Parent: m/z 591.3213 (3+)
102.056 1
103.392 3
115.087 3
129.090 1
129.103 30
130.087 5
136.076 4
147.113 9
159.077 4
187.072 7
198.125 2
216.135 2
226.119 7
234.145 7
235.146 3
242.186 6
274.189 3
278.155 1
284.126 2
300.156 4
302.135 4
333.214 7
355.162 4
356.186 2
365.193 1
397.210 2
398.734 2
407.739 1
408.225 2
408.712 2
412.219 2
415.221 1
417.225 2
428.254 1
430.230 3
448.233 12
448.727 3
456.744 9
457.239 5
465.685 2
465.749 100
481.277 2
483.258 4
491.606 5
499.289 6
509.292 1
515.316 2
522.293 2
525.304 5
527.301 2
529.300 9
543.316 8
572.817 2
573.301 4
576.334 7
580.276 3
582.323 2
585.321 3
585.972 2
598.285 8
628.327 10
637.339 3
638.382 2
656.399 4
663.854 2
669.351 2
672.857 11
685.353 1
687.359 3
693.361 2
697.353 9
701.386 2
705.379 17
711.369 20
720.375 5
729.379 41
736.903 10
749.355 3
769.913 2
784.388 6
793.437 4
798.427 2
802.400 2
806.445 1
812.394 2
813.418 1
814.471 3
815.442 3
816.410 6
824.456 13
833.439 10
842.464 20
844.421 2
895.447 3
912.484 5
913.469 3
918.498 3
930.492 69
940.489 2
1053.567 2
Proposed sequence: GELKAETIPQEKDVSK - 0.99
Modifications: none
Chemical formula: C76H130N20O28
Calculated mass: 1770.9363 Da
Precursor mass error: +3.2 ppm
Intensity explained: 82%
Bonds covered: 13 of 15
Species: Methanococcus maripaludis
Order not shown by the fragments: G1-E2, K12-D13
Assigned peaks:
imm E	102.056
y1-H2O	129.103
y1-NH3	130.087
y1	147.113
a2	159.077
b2	187.072
internal PQ-CO	198.125
y2-H2O	216.135
internal PQ	226.119
y2	234.145
internal LK	242.186
internal AET-H2O	284.126
b3	300.156
internal AET	302.135
y3	333.214
internal PQE	355.162
b7-H2O++	356.186
b7++	365.193
y7-NH3++	408.712
internal AETI	415.221
y7++	417.225
b4	428.254
y4-H2O	430.230
y8-H2O++	456.744
y8-NH3++	457.239
y8++	465.749
b5-H2O	481.277
internal PQEK	483.258
y13+++	491.606
b5	499.289
y9++	522.293
y14+++	529.300
y10++	572.817
y5	576.334
precursor-H2O+++	585.321
internal PQEKD	598.285
b6	628.327
y11++	637.339
y12-H2O++	663.854
y12++	672.857
internal PQEKDV	697.353
a7	701.386
y6	705.379
b7-H2O	711.369
b13++	720.375
b7	729.379
y13++	736.903
b14++	769.913
b15++	813.418
a8	814.471
y7-NH3	816.410
b8-H2O	824.456
y7	833.439
b8	842.464
y8-H2O	912.484
y8-NH3	913.469
y8	930.492

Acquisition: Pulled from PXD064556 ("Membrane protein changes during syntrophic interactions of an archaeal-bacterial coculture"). Species listed for the study: Nitratidesulfovibrio vulgaris str. Hildenborough and Methanococcus maripaludis S2. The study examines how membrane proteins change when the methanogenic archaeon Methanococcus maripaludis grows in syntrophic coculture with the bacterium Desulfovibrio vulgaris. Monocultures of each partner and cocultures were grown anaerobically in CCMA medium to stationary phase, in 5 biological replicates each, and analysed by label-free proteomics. The sample: treatment: monoculture; material: whole cells; medium: CCMA medium, anaerobic, 37 °C; time: stationary phase. The proteins underwent trypsin digestion. Instrument used: Orbitrap Exploris 480. Fragmentation used: HCD.